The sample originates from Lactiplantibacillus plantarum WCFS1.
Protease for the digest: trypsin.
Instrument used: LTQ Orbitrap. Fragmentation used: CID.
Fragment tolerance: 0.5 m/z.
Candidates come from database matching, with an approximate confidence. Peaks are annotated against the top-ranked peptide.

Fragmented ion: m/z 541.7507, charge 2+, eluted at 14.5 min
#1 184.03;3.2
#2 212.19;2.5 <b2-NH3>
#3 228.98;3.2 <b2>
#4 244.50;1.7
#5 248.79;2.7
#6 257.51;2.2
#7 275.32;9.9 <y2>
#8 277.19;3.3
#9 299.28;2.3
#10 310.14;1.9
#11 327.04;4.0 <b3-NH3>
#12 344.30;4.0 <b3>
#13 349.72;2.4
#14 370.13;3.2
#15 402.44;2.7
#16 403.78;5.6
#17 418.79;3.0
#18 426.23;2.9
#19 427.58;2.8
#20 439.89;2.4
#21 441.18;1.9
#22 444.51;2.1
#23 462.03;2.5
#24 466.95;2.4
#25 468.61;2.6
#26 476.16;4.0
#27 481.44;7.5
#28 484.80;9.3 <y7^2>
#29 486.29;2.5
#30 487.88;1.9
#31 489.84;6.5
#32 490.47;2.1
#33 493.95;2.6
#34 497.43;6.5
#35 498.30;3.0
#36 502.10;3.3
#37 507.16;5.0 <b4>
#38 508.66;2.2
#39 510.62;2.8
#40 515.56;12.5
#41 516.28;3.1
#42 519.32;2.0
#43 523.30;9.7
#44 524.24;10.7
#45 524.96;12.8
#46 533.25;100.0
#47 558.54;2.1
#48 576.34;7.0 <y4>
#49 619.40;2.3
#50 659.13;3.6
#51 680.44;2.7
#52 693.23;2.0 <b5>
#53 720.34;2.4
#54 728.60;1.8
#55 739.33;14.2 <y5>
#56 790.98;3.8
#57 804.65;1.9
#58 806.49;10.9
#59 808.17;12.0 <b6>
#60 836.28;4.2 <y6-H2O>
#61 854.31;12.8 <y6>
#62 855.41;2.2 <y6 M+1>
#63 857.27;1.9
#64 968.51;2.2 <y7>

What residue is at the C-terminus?
K, that is, lysine.

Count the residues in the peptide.
8 residues.

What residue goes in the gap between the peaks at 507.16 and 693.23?
The gap is 186.07, which matches tryptophan (W), residue mass 186.08.

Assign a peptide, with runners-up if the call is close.
NNDYWDKK, probability 99%

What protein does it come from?
Oligopeptide ABC transporter, substrate binding protein (oppA, F9UN51), residues 229 to 236.

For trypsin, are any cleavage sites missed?
It contains 1, located after K7.

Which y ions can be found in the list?
y2, y4, y5, y6 and y7.